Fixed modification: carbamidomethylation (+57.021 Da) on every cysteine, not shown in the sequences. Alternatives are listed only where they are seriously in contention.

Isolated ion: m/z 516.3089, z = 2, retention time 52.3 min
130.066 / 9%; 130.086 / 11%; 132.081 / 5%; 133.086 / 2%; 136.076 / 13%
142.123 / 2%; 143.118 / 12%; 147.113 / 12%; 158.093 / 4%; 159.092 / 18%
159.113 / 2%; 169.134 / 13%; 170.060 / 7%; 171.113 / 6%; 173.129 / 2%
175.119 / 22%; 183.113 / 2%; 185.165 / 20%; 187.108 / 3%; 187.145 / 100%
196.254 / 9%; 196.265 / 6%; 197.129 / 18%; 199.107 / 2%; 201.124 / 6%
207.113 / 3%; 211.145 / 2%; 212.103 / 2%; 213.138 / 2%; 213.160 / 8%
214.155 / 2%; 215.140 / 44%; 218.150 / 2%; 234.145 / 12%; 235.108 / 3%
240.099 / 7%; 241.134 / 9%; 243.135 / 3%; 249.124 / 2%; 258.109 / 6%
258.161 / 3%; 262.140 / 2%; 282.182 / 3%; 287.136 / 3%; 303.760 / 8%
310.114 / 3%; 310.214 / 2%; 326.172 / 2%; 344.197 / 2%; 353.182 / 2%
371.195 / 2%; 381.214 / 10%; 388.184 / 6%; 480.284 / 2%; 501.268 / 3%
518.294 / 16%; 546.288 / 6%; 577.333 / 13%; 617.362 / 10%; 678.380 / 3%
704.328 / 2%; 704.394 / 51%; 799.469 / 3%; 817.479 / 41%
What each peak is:
175.119 → y1 +R
518.294 → y4 +LTE
617.362 → y5 +V
704.394 → y6 +S
817.479 → y7 +I
215.140 → b2 +TL
158.093 → y1-NH3
287.136 → y2-NH3
388.184 → y3-NH3
501.268 → y4-NH3
799.469 → y7-H2O
197.129 → b2-H2O
310.214 → b3-H2O
187.145 → a2
159.113 → internal SV-CO
173.129 → internal IS-CO
183.113 → internal IS-H2O
185.165 → internal VL-CO
187.108 → internal SV
201.124 → internal IS
213.160 → internal VL
Peptide matches:
1. TLISVLTER (confidence 0.99)
Modifications: none
Calculated mass: 1030.6023 Da
Precursor error: +1.0 ppm
Organism: Equus caballus
Precursor neutral mass: 1030.603 Da
Order not shown by the fragments: T1-L2, L6-E8

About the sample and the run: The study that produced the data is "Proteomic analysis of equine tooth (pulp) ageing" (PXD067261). Taxon: Equus caballus. Label-free proteomics of horse cheek tooth dental pulp to characterise protein changes with ageing and dental disease. Teeth came from mature adult, old healthy and diseased (apical infection) horses, with old healthy teeth as age-matched controls for disease. Digestion of the proteins employed trypsin. The spectra were recorded on Q Exactive HF.